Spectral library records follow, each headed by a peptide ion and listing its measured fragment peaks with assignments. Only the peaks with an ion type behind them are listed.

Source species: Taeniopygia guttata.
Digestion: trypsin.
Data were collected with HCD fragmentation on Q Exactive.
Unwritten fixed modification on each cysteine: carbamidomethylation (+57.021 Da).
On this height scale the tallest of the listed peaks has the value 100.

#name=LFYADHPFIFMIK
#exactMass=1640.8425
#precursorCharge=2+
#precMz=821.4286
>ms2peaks
120.08:32.8 <immonium F>
129.10:100.0 <y1-H2O+>
130.09:9.2 <y1-NH3+>
136.08:17.2 <immonium Y>
147.11:13.7 <y1+>
233.17:12.9 <a2+>
260.20:6.8 <y2+>
261.16:10.6 <b2+>
747.35:5.0 <b6+>
895.51:9.5 <y7+>
1104.55:5.5 <b9+>
1251.62:5.5 <b10+>
1382.67:5.8 <b11+>
Probability correct: 0.99

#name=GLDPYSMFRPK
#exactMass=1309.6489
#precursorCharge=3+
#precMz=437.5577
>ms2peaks
112.09:4.6 <immonium R-NH3>
120.08:89.3 <immonium F>
129.10:26.2 <y1-H2O+>
130.09:16.5 <y1-NH3+>
136.08:46.1 <immonium Y>
143.12:100.0 <a2+>
147.11:22.8 <y1+>
171.11:27.5 <b2+>
185.09:14.1 <DP-CO internal>
201.12:6.3 <LD-CO internal>
213.09:14.5 <DP internal>
229.12:3.9 <LD internal>
233.13:22.9 <PY-CO internal>
244.17:4.4 <y2+>
261.12:6.9 <PY internal>
286.14:3.9 <b3+>
513.26:3.8 <y8++>
547.34:8.9 <y4+>
678.38:8.2 <y5+>
765.41:28.1 <y6+>
928.47:12.6 <y7+>
Probability correct: 0.99

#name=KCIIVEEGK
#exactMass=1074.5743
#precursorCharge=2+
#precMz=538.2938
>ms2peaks
84.04:3.4 <immonium E-H2O>
84.08:100.0 <immonium K-NH3>
86.10:14.1 <immonium L/I>
101.11:11.5 <a1+>
102.06:3.5 <immonium E>
129.10:77.1 <y1-H2O+>
130.09:19.4 <y1-NH3+>
133.04:2.5 <immonium C(cam)>
147.11:22.2 <y1+>
186.12:2.7 <y2-H2O+>
204.13:20.8 <y2+>
272.11:3.6 <b2-NH3+>
289.13:6.7 <b2+>
315.17:6.5 <y3-H2O+>
333.18:9.4 <y3+>
385.19:1.7 <b3-NH3+>
387.21:4.0 <CII internal>
444.21:2.5 <y4-H2O+>
462.22:3.3 <y4+>
561.29:9.4 <y5+>
674.37:7.5 <y6+>
787.45:10.2 <y7+>
947.48:11.2 <y8+>
Probability correct: 0.99

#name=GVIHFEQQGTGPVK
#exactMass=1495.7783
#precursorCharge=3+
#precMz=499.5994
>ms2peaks
110.07:24.6 <immonium H>
120.08:9.7 <immonium F>
127.09:2.7 <GP-CO internal>
129.10:100.0 <a2+>
130.09:11.9 <y1-NH3+>
147.11:19.5 <y1+>
155.08:6.0 <GP internal>
157.10:17.8 <b2+>
159.08:1.9 <GT internal>
169.13:10.2 <PV-CO internal>
197.13:2.7 <PV internal>
223.16:7.2 <IH-CO internal>
246.18:2.6 <y2+>
251.15:34.3 <IH internal>
254.15:3.1 <GPV internal>
257.14:2.9 <HF-CO internal>
277.12:2.4 <FE internal>
285.13:8.9 <HF internal>
343.23:11.4 <y3+>
379.24:4.1 <a4+>
396.16:3.5 <HFE-H2O internal>
398.22:10.7 <IHF internal>
400.26:22.1 <y4+>
407.24:10.4 <b4+>
414.18:4.1 <HFE internal>
501.30:11.3 <y5+>
526.32:3.7 <a5+>
540.32:6.9 <y6-H2O+>
542.23:2.7 <HFEQ internal>
554.31:8.9 <b5+>
558.32:45.6 <y6+>
605.80:3.6 <y11-NH3++>
614.31:2.2 <y11++>
668.37:3.6 <y7-H2O+>
669.36:15.7 <y7-NH3+>
683.35:16.2 <b6+>
686.38:6.5 <y7+>
797.42:3.7 <y8-NH3+>
811.41:9.3 <b7+>
926.46:2.1 <y9-NH3+>
1073.53:4.9 <y10-NH3+>
1090.55:4.2 <y10+>
Probability correct: 0.99

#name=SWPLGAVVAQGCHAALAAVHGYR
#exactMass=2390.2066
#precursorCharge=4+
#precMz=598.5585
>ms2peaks
175.12:27.4 <y1+>
228.13:47.8 <GAV internal>
242.15:23.8 <LGA internal>
246.12:100.0 <a2+>
268.17:35.5 <PLG internal>
274.12:67.0 <b2+>
299.17:9.0 <VAQ internal>
327.20:13.9 <GAVV internal>
339.20:34.7 <PLGA internal>
395.20:32.2 <y3+>
438.27:19.2 <PLGAV internal>
532.26:46.2 <y4+>
631.33:20.5 <y5+>
702.37:22.9 <y6+>
773.40:31.1 <y7+>
791.39:24.8 <y15++>
840.93:19.6 <y16++>
886.49:23.2 <y8+>
954.48:13.6 <y19++>
957.53:30.9 <y9+>
1028.56:26.6 <y10+>
1165.63:13.0 <y11+>
1382.67:9.7 <y13+>
Probability correct: 0.99